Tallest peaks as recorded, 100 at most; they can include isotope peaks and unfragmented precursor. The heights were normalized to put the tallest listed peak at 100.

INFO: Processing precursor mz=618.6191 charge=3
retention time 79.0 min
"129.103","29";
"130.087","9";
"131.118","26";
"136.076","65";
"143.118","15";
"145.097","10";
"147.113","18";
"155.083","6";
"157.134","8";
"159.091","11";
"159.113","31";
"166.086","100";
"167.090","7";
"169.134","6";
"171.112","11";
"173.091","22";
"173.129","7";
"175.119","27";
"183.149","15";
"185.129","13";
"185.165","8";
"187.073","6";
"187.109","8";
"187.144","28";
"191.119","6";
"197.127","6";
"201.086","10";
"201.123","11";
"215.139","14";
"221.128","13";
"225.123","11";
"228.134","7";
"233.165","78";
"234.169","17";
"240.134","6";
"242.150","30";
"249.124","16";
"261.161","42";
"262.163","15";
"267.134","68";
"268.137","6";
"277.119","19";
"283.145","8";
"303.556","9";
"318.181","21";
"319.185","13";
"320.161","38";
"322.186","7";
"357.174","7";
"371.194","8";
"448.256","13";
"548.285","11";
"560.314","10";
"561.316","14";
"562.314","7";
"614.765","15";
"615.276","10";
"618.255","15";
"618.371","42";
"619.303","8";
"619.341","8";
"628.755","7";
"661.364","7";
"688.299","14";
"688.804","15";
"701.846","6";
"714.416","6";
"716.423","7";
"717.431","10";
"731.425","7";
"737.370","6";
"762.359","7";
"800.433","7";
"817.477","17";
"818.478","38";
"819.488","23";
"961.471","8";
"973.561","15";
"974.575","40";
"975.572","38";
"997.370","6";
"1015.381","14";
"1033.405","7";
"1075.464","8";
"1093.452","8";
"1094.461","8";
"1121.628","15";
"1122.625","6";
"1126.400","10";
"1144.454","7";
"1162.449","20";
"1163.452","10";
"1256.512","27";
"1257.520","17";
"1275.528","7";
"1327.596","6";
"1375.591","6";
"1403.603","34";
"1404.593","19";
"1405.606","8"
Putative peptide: LQEGYDHSYYFIATF (prob. 0.99)
Chemical formula: C89H116N18O26
Mass error: +2.5 ppm
Explained intensity: 29%
Bond coverage: 7 of 14
Taxon: Bos taurus
Neutral mass: 1852.835 Da
Stretches of unproven order: L1-Q2, G4-Y9, I12-A13
Labelled peaks:
imm. Y	136.076
y(1)	166.086
y(1) 13C	167.090
b(2)-NH3	225.123
b(2)	242.150
y(2)-H2O	249.124
y(2)	267.134
y(2) 13C	268.137
y(3)-H2O	320.161
b(3)	371.194
b(10)²⁺	628.755
b(6)-H2O	688.299
b(9)-H2O	1075.464
b(9)	1093.452
b(9) 13C	1094.461
b(10)	1256.512
b(10) 13C	1257.520
a(11)	1375.591
b(11)	1403.603

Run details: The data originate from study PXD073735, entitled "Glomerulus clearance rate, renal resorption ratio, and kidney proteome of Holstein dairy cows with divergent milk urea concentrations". The analysed material came from Bos taurus. Sample details: strain: German Holstein; material: kidney cortex and medulla; medium: total mixed ration, 15% crude protein. Enzyme used for proteolysis: trypsin. The instrument used was Q Exactive HF.